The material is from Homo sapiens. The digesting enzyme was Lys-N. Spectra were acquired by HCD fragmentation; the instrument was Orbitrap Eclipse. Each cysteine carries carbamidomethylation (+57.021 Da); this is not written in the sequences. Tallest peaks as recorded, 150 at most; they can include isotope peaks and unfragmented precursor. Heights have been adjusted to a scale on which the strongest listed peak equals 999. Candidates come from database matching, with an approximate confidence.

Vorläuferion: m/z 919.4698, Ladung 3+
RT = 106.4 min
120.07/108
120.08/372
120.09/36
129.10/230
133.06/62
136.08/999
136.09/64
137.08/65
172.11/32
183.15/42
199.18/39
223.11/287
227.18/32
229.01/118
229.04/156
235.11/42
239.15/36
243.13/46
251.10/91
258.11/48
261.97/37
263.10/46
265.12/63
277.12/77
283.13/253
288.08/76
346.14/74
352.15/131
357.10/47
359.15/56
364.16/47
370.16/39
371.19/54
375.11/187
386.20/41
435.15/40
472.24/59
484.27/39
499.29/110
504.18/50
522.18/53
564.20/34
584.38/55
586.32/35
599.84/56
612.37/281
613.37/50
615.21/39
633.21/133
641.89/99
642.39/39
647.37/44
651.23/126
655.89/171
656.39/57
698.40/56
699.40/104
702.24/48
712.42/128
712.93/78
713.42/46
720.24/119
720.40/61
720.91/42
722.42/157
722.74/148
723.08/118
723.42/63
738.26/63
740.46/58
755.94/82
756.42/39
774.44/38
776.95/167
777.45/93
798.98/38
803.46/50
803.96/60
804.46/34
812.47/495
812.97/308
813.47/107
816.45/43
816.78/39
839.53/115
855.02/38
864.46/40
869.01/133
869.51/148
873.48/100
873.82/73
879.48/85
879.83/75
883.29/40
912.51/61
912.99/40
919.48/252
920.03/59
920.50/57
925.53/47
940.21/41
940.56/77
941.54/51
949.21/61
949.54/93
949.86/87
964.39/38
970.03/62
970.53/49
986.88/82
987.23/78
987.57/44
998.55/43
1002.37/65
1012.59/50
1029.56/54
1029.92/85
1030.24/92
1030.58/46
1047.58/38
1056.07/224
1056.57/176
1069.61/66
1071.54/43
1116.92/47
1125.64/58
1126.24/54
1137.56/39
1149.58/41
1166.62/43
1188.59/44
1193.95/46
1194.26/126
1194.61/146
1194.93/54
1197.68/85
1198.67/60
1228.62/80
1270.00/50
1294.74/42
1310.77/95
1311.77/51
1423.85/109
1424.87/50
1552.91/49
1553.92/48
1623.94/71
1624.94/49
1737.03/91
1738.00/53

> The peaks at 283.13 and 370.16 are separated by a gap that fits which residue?
Taking the difference yields 87.03, in agreement with serine (S), residue mass 87.03.

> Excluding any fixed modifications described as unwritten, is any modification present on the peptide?
Yes, as follows: deamidation on N17.

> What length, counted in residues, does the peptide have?
24 residues.

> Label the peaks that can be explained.
y1: 120.07
y2: 283.13
y3: 370.16
b3: 386.20
b4: 499.29
b5: 612.37
b6: 740.46
b7: 839.53
b9: 1069.61
b10: 1197.68
b11: 1310.77
b11^2: 655.89
b12: 1423.85
b12^2: 712.42
b13: 1552.91
b13^2: 776.95
b14: 1623.94
b14^2: 812.47
b15: 1737.03
b15^2: 869.01
b16^2: 912.51
b17^2: 970.03
b18^2: 998.55
b19^2: 1056.07
y2-H2O: 265.12
y3-H2O: 352.15
y9-H2O: 1002.37
b2-H2O: 239.15
b2-H2O^2: 120.08
b11-NH3^2: 647.37
b14-H2O^2: 803.46
b14-NH3^2: 803.96
b22-H2O^2: 1228.62
a5: 584.38
II-CO internal: 199.18
SY-CO internal: 223.11
II internal: 227.18
DF-CO internal: 235.11
EI internal: 243.13
SY internal: 251.10
QE internal: 258.11
DF internal: 263.10
FE internal: 277.12
N[Deamidated]GD internal: 288.08
TEQ internal: 359.15
QEI internal: 371.19
SN[Deamidated]GD internal: 375.11
TEQL internal: 472.24
QEII internal: 484.27
Y immonium: 136.08
Y immonium 13C: 137.08
b5 13C: 613.37
b11^2 13C: 656.39
b13^2 13C: 777.45
b14-NH3^2 13C: 804.46
b14^2 13C: 812.97
b14^2 13C2: 813.47
b17^2 13C: 970.53
b19^2 13C: 1056.57
b11 13C: 1311.77
b13 13C: 1553.92
b14 13C: 1624.94

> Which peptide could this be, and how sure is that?
KQEIIKVTEQLIEAISN[Deamidated]GDFESYT, probable

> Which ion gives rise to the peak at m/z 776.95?
Ion: b13^2. m/z: 776.95. Corresponds to the first 13 residues (KQEIIKVTEQLIE), charge 2+.

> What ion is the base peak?
m/z 136.08 is identified as Y immonium, representing the immonium ion of tyrosine.